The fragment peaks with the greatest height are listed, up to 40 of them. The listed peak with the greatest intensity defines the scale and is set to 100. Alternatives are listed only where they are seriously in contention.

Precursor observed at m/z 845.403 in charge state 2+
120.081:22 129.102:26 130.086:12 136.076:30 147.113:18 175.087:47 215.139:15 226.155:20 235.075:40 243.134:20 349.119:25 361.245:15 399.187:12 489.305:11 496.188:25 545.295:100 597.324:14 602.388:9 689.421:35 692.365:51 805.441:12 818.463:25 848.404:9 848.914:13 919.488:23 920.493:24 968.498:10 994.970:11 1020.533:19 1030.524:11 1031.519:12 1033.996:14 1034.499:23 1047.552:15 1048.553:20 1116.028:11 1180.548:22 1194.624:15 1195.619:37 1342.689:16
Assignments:
m/z 120.081: imm(F)
m/z 129.102: y1-H2O
m/z 130.086: y1-NH3
m/z 147.113: y1
m/z 235.075: b2
m/z 349.119: b3
m/z 399.187: int(PTAE)
m/z 496.188: b4
m/z 545.295: y5
m/z 692.365: y6
m/z 805.441: y7
m/z 919.488: y8
m/z 920.493: y8 13C
m/z 1030.524: y9-NH3
m/z 1031.519: y9-NH3 13C
m/z 1047.552: y9
m/z 1194.624: y10
Proposed peptide: M(ox)SNFFQNIFPTAEK (confidence 99%)
PTMs: oxidation on M1
Formula: C77H112N18O23S
Calculated mass: 1688.7868 Da
Share of listed intensity explained: 50%
Bonds covered: 9 of 13
Protein: Uncharacterized protein (KIW84_073526, A0A9D4ZVQ1)
Protein's organism: Pisum sativum
Precursor neutral mass: 1688.791 Da
Order not shown by the fragments: M1-S2, P10-E13

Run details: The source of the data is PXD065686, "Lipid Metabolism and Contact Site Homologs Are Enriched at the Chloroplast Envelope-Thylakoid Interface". Sample species: Lathyrus oleraceus. Sample conditions: material: chloroplast membrane fraction; extract: sucrose gradient membrane fraction, in-gel tryptic digest. Peptides were generated by digestion with trypsin. The measurements were made on Orbitrap Eclipse.